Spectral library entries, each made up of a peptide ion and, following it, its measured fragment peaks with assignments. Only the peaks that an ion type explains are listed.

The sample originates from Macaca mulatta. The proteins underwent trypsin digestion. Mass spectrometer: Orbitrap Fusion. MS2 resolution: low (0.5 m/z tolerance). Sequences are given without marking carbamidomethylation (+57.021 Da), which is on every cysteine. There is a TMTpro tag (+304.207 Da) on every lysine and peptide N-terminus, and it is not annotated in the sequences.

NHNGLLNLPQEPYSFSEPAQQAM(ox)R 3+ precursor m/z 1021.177
534.34 23 = b7++
590.87 46 = b8++ or y10++
703.41 9 = b10++ or y6-NH3
764.41 10 = y13++
767.97 50 = b11++
817.43 69 = y7
818.43 21 = y7 M+1
840.53 8 = b5
897.97 16 = b13++
941.50 58 = y16++ or b14++
946.52 9 = y8
947.48 6 = y8 M+1
953.57 19 = b6
1033.54 22 = y9
1034.61 10 = y9 M+1
1058.60 9 = b16++
1067.59 17 = b7
1114.04 7 = b17-H2O++
1123.13 35 = b17++
1180.67 100 = y10 or b8
1207.15 6 = b19++
1267.68 15 = y11
1268.71 7 = y11 M+1
1527.77 56 = y13
1528.77 30 = y13 M+1
1534.92 17 = b11
1656.81 9 = y14
1881.95 32 = y16 or b14
Est. probability: 0.99

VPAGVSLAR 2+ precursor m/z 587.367
376.32 13 = a1
404.32 48 = b1
572.54 5 = b3
578.45 11 = precursor-H2O++
629.46 3 = b4
728.54 5 = b5
729.62 1 = b5 M+1
770.52 100 = y8
771.53 29 = y8 M+1
797.50 4 = b6-H2O
815.59 3 = b6
928.67 3 = b7
999.67 6 = b8
1000.63 2 = b8 M+1
Est. probability: 0.99